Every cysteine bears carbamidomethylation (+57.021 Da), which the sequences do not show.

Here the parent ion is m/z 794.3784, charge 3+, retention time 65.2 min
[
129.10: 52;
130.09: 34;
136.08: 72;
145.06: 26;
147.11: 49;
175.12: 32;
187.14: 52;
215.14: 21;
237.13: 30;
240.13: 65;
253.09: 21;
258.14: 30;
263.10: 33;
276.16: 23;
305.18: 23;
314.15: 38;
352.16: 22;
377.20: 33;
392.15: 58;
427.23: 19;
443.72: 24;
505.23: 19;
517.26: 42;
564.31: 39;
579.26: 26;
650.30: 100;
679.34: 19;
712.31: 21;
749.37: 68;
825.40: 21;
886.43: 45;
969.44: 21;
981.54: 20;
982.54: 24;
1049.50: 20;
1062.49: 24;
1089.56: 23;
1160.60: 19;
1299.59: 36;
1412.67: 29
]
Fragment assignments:
y1 147.11
y2 276.16
y3 377.20
y5 579.26
y6 650.30
y7 749.37
y8 886.43
y8^2 443.72
y9 1049.50
y11 1299.59
y12 1412.67
y18^2 1062.49
b1 145.06
b2 258.14
b8 969.44
y1-H2O 129.10
y1-NH3 130.09
b2-H2O 240.13
int HV 237.13
int DH 253.09
int DHV 352.16
immonium Y 136.08
Top candidate: [Carbamyl]-TLSCLDHVISYYHVASDTEK (0.99)
Mods: carbamylation on the N-terminus | Error: +5.4 ppm | Bond coverage: 12 of 19 | From protein: Exocyst complex component 7 (EXOC7, Q9UPT5) | Organism: Homo sapiens | Observed mass: 2380.113 Da | Residues the ladder does not order: S3-V8, S10-Y11, S16-D17

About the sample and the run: Organism(s): Homo sapiens. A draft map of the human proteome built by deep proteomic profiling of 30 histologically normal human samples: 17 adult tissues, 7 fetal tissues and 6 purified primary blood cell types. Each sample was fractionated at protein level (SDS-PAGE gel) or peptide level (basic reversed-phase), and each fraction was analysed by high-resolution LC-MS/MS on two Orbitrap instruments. Sample conditions: clinical group: histologically normal; time: adult; material: CD4+ T cells; extract: basic reversed-phase peptide fractionation; method: basic reversed-phase fractionation, LTQ Orbitrap Elite; fraction: 19. Cleaved with trypsin. These are HCD spectra.